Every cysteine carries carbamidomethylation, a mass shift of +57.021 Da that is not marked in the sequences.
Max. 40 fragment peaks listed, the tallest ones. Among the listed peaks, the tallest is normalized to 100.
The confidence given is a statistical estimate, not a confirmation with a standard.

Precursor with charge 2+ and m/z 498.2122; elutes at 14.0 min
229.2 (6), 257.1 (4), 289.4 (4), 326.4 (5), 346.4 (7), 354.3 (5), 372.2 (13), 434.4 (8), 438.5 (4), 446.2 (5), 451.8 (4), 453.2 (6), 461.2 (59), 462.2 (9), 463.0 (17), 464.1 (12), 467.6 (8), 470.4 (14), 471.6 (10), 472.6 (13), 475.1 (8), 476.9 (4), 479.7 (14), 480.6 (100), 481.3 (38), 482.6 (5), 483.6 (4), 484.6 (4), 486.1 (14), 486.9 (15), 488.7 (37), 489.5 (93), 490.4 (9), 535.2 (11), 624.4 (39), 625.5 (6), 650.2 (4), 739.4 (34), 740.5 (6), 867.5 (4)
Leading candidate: AGGADYN[Deamidated]GGRG [0.99]
Elemental formula: C39H58N14O17; Share of listed intensity explained: 50%; Backbone bonds with an ion: 7 of 10; Measured neutral mass: 994.410 Da; Order taken from the database: G3-A4, G9-G11
Marked peaks:
229.2 6 a4+
257.1 4 b4+
289.4 4 y3+
326.4 5 ?
346.4 7 y4+
354.3 5 b5-H2O+
372.2 13 b5+
434.4 8 y9++
438.5 4 ?
446.2 5 ?
451.8 4 ?
453.2 6 ?
461.2 59 y5+
462.2 9 y5+ 13C
463.0 17 y10++
464.1 12 ?
467.6 8 ?
470.4 14 ?
471.6 10 ?
472.6 13 ?
475.1 8 ?
476.9 4 ?
479.7 14 ?
480.6 100 ?
481.3 38 ?
482.6 5 ?
483.6 4 ?
484.6 4 ?
486.1 14 ?
486.9 15 ?
488.7 37 ?
489.5 93 precursor-H2O++
490.4 9 ?
535.2 11 b6+
624.4 39 y6+
625.5 6 y6+ 13C
650.2 4 b7+
739.4 34 y7+
740.5 6 y7+ 13C
867.5 4 y9+

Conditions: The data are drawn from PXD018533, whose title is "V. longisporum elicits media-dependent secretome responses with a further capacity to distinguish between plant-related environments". Origin (species): Verticillium longisporum. Sample conditions: strain: Vl43; material: culture supernatant (exoproteome); medium: simulated xylem medium; time: 4 days in test medium after 4 days pre-culture. Digestion: trypsin. Instrument: LTQ Orbitrap Velos, CID. Fragment masses are of low resolution, good to about 0.5 m/z.